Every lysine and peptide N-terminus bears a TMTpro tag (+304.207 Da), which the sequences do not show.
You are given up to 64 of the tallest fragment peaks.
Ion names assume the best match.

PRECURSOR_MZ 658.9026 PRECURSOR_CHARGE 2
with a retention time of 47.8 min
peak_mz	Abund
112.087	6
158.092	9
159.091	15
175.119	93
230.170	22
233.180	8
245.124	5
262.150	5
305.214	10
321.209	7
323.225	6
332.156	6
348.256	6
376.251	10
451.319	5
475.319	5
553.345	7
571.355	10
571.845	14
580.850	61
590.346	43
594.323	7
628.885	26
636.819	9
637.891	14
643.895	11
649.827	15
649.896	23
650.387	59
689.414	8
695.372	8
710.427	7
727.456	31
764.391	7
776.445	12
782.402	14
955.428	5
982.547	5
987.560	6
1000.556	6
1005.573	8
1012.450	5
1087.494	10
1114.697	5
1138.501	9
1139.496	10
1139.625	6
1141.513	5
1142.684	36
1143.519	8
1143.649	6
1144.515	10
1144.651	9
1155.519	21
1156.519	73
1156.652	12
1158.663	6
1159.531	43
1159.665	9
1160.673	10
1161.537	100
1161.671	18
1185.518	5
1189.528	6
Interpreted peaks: y1 (175.12), p-NH3++ (650.39), b3 (590.35), b8 (1142.68), y6 (727.46), p-H2O++ (649.90), b8++ (571.85), b5 (776.45), intact tag (305.21), b1 (376.25), y1-NH3 (158.09), b4 (689.41), y6-NH3 (710.43), imm. R-NH3 (112.09), a1 (348.26), b2 (475.32)
Putative peptide: AVDVSPLRR (prob. 98%)
Elemental formula: C51[13C]7H102N16[15N]2O16 | Monoisotopic mass: 1315.7897 Da | Source protein: Small ribosomal subunit protein uS7 (RPS5, P46782) | Residues: 138-146 | Organism: Homo sapiens | Neutral mass: 1315.791 Da | Termini: one end was not made by the enzyme

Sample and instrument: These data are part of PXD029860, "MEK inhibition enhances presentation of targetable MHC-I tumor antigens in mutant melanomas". Biological source: Homo sapiens. The study asks how MEK inhibition changes the repertoire of MHC-I-presented peptides in NRAS or BRAF mutant melanoma cell lines. Quantitative immunopeptidomics, with ubiquitination and protein expression profiling, compared MEK inhibitor-treated cells with controls to find upregulated tumor antigens that can then be targeted with pMHC-specific T cell engagers and antibody drug conjugates. Conditions of this sample: strain: SK-MEL-28; material: melanoma cells. Protein digestion was performed with trypsin. The peptide ions were fragmented by HCD; the mass spectrometer was Orbitrap Exploris 480.